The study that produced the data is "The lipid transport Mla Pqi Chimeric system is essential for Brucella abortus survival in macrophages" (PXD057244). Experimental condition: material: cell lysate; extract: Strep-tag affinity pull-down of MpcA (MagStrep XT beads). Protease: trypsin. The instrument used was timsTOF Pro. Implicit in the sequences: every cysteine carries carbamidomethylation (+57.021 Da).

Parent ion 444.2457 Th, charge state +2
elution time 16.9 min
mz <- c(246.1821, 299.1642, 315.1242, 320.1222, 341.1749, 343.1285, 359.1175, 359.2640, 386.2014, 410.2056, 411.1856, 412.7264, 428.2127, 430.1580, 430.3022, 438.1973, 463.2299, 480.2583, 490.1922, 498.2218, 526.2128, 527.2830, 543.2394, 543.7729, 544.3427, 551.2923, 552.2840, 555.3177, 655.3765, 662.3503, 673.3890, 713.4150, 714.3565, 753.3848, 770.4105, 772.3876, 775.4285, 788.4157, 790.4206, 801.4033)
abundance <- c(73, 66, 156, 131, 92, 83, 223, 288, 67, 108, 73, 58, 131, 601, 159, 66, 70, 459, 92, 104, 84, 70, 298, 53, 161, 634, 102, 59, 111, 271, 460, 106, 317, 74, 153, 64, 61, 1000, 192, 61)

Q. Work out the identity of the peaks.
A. y2 at 246.1821, internal DEN at 359.1175, y3 at 359.2640, y7-NH3^2 at 386.2014, internal ENAL at 428.2127, internal DENA at 430.1580, y4 at 430.3022, y5 at 544.3427, y6-H2O at 655.3765, y6 at 673.3890, y7-H2O at 770.4105, y7 at 788.4157

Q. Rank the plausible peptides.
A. VDENALVK
Confidence in the match: secure